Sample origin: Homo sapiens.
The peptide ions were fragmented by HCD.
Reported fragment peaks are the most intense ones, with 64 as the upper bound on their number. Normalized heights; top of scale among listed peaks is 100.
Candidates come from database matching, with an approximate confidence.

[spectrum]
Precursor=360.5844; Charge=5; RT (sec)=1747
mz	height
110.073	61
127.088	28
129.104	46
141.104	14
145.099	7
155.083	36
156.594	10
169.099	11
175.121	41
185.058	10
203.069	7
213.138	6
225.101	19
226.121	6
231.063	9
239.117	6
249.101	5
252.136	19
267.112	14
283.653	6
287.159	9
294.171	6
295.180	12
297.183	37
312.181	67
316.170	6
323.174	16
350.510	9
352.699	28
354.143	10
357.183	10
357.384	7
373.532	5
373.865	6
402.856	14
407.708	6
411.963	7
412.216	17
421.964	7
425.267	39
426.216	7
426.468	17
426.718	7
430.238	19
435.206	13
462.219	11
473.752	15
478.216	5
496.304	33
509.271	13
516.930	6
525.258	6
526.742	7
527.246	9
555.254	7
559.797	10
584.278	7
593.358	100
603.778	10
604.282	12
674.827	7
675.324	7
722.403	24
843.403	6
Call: PGPAKDDTASHEPALHR (confidence 0.99)
Modifications: none | Elemental formula: C76H119N25O26 | Error: +5.4 ppm | Intensity explained: 81% | Cleavages seen: 15 of 16 | From protein: Autoimmune regulator (AIRE, O43918) | Protein positions: 497-513 | Neutral mass: 1797.886 Da | Residues the ladder does not order: P1-G2
Peak identities:
y1: 175.121
y2: 312.181
y2^2: 156.594
y3: 425.267
y3^2: 213.138
y4: 496.304
y5: 593.358
y5^2: 297.183
y6: 722.403
y7^2: 430.238
y7^3: 287.159
y8^2: 473.752
y8^3: 316.170
y9^2: 509.271
y10^2: 559.797
y10^3: 373.532
y12^2: 674.827
b2: 155.083
b3: 252.136
b4: 323.174
b6^2: 283.653
b12^2: 603.778
b12^3: 402.856
b13^3: 435.206
y2-H2O: 294.171
y6-H2O^2: 352.699
b10-NH3^2: 462.219
a2: 127.088
a4: 295.180
parent-NH3^5: 357.183
PA-CO internal: 141.104
PA internal: 169.099
DD-CO internal: 203.069
SH internal: 225.101
GPA internal: 226.121
DD internal: 231.063
HE-CO internal: 239.117
HE-H2O internal: 249.101
HE internal: 267.112
SHE internal: 354.143
immonium H: 110.073
parent-NH3^5 13C: 357.384
y10^3 13C: 373.865
b12^2 13C: 604.282
y12^2 13C: 675.324